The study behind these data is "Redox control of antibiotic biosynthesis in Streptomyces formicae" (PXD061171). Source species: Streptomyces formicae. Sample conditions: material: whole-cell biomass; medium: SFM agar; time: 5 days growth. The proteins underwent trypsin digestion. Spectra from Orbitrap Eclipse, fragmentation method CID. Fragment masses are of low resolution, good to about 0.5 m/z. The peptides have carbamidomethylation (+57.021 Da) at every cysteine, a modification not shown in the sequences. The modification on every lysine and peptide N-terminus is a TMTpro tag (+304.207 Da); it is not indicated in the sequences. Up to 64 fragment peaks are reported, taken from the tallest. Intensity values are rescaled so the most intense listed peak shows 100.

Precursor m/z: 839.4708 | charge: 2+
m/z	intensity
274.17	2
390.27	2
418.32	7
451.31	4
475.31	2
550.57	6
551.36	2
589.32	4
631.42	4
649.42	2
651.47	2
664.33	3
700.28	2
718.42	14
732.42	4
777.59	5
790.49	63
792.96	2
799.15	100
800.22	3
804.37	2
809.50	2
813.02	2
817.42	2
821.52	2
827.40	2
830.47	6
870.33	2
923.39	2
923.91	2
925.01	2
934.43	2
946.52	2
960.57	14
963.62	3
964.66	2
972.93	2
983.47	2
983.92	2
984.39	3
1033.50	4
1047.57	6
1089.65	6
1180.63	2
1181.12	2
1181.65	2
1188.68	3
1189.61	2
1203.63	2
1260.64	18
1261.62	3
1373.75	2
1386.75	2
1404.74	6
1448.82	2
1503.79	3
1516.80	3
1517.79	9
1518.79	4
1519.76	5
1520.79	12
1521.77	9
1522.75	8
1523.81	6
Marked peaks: {"y12": 1260.64, "b7": 960.57, "y6": 718.42, "b1": 418.32, "b11": 1404.74, "y9": 1047.57, "prec-H2O++": 830.47, "b8": 1089.65, "b4": 631.42, "b5": 732.42, "y5": 589.32, "b9": 1188.68, "b12": 1503.79, "y12 M+1": 1261.62, "y11": 1203.63, "y8": 946.52, "y2": 274.17, "b9 M+1": 1189.61, "b11-H2O": 1386.75, "a1": 390.27, "b2": 475.31}
Suggested sequence: LGGVTLDEVSEVR (prob. 99%)
PTMs: only the fixed ones; Chemical formula: C66[13C]7H125N17[15N]2O25; Theoretical neutral mass: 1676.9270 Da; Precursor error: +0.1 ppm; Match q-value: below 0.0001; Source protein: Ribonuclease Z (rnz, A0A291Q7H9); Species: Streptomyces formicae; Neutral mass: 1676.927 Da; Residues whose order the peaks leave open: G3-V4, L6-D7, S10-E11